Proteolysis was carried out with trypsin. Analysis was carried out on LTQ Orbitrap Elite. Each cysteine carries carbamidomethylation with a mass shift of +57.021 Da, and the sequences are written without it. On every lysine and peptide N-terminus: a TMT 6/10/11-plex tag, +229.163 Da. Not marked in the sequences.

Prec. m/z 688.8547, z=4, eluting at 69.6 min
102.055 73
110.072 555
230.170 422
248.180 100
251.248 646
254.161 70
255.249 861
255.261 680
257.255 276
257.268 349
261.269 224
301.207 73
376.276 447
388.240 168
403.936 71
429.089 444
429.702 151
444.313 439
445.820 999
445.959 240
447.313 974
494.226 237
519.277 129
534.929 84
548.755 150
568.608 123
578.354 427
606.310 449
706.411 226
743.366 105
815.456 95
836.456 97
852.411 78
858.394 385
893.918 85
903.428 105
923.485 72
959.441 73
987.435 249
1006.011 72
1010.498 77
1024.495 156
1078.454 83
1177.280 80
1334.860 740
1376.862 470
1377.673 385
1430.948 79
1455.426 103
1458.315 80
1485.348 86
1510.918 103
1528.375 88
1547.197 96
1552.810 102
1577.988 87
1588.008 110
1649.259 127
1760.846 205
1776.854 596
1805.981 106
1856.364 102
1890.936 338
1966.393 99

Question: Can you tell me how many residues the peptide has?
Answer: A total of 20 residues.

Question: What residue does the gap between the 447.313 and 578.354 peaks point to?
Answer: The peaks are 131.041 apart, matching methionine (M) with residue mass 131.040.

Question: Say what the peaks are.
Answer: 376.28 y1 | 447.31 y2 | 578.35 y3 | 706.41 y4 | 301.21 b1 | 388.24 b2 | 519.28 b3 | 606.31 b4 | 743.37 b5 | 858.39 b6 | 429.70 b6^2+ | 987.44 b7 | 494.23 b7^2+ | 534.93 b12^3+ | 852.41 b13^2+ | 568.61 b13^3+ | 893.92 b14-18^2+ | 959.44 a7 | 102.06 imm E | 110.07 imm H | 230.17 intact tag

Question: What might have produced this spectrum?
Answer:
  ASMSHDEHPRPQTTLEQMAK | 0.99

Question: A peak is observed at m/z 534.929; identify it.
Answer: For m/z 534.929, the assignment is b12^3+: the first 12 residues (ASMSHDEHPRPQ), charge 3+.

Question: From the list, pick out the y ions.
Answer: y1, y2, y3 and y4.